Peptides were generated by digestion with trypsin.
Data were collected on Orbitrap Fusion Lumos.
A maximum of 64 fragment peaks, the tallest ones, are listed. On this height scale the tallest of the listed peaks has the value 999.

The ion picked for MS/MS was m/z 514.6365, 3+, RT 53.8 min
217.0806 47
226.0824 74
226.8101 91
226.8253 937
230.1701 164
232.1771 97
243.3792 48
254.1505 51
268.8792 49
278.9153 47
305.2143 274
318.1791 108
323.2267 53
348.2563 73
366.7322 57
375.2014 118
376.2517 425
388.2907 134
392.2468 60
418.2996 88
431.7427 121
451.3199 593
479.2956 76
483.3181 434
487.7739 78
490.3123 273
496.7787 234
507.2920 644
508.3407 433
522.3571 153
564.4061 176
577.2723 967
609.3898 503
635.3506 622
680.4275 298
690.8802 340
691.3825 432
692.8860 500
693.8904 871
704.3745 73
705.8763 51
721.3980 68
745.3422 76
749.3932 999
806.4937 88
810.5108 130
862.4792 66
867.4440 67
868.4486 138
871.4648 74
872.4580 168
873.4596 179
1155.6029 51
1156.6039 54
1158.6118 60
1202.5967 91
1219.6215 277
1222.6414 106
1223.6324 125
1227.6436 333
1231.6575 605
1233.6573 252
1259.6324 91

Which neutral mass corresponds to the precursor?
1540.888 Da; that is (m/z − 1.00728) times 3.

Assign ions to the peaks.
- 305.21: whole tag
- 348.26: a1+
- 376.25: b1+
- 451.32: y1+
- 479.30: a2+
- 507.29: b2+
- 508.34: y2+
- 609.39: y3+
- 635.35: b3+
- 680.43: y4+
- 721.40: a4+
- 749.39: b4+
- 862.48: b5+

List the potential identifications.
[+304.2071]-AMQNLATGK[+304.2071]
Certainty: 99%
Runners-up: none

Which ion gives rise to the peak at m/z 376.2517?
The peak at m/z 376.2517 comes from b1+, that is, the first residue (A), charge 1+.